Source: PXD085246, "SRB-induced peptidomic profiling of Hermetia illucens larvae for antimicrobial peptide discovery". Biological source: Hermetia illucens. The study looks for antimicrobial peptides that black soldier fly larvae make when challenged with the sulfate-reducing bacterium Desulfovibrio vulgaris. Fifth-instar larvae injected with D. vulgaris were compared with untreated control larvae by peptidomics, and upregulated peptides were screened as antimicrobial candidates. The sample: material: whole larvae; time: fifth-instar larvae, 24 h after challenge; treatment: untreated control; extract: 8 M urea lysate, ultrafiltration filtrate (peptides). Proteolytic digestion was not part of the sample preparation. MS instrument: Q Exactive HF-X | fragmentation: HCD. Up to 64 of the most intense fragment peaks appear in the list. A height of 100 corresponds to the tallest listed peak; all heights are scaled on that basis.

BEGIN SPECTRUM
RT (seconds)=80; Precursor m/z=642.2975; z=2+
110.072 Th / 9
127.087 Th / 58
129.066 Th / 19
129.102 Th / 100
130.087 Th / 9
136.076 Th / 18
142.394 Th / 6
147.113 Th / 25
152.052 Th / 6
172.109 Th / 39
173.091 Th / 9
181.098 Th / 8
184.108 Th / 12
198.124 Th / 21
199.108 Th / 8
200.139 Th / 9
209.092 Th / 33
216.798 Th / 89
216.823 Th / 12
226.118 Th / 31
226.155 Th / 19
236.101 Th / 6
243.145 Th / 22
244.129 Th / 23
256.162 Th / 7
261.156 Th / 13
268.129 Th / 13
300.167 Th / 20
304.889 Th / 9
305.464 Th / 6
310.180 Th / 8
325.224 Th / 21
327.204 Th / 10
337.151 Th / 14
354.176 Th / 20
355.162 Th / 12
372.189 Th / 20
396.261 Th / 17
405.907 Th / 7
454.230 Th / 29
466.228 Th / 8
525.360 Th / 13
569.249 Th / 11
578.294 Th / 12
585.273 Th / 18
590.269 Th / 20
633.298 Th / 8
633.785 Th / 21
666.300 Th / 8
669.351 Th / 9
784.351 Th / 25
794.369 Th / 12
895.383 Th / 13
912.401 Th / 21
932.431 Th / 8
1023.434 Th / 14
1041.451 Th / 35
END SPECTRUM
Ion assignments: y1 +K 147.113; y2 +Y 310.180; y4 +GS 454.230; y5 +D 569.249; y7 +SQ 784.351; y8 +Q 912.401; y9 +E 1041.451; y10++ +K 585.273; b2 +NK 243.145; b3 +E 372.189; y1-H2O 129.102; y1-NH3 130.087; y8-NH3 895.383; y9-H2O 1023.434; b2-NH3 226.118; b3-H2O 354.176; b3-NH3 355.162; precursor-H2O++ 633.298; precursor-NH3++ 633.785; Imm-Y 136.076
Suggested sequence: NKEQSQDGSYK
Certainty: secure, 99%
Runners-up: n/a
Formula: C52H82N16O22; Calculated mass: 1282.5790 Da; Mass error: +1.2 ppm; Intensity explained: 43%; Bonds covered: 8 of 10; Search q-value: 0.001; Organism: Hermetia illucens; Order taken from the database: S5-Q6, G8-S9